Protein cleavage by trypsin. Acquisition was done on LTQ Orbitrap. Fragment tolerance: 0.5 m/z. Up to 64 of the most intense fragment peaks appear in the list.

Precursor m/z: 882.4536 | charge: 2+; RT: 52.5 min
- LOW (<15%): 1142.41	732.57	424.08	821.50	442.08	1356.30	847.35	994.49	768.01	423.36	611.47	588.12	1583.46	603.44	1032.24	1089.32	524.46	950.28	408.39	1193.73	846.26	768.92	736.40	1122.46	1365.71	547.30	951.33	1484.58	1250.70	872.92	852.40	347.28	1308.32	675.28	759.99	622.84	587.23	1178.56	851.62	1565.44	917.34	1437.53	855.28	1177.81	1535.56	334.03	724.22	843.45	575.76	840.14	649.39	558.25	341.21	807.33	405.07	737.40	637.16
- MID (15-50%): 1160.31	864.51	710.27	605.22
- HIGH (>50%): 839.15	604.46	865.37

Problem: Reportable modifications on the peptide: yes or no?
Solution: Yes. Modification list: a heavy SILAC label on R16.

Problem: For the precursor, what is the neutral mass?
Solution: 1762.893 Da, where the mass equals 2 times (m/z − 1.00728).

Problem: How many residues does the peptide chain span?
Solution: Residues: 16.

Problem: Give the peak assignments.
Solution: 424.08 is y8^2, 587.23 is y5-17, 604.46 is y5, 675.28 is y6, 732.57 is y7 or y13^2, 847.35 is y8, 917.34 is b8, 994.49 is y9, 1032.24 is b9, 1089.32 is b10, 1122.46 is y10, 1142.41 is b11-18, 1160.31 is b11, 1250.70 is y11, 1356.30 is b13, 1365.71 is y12, 1484.58 is b14, 1583.46 is b15

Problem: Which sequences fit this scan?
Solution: AVEVDQQFDGAPVQVR(+6.02)
ID confidence: 99%

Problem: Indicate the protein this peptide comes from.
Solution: Advillin (Avil, O88398), residues 460 to 475.

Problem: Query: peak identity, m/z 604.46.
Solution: The ion y5 accounts for m/z 604.46: the last 5 residues (PVQVR), charge 1+.

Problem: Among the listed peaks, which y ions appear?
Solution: y5, y6, y8, y9, y10, y11 and y12.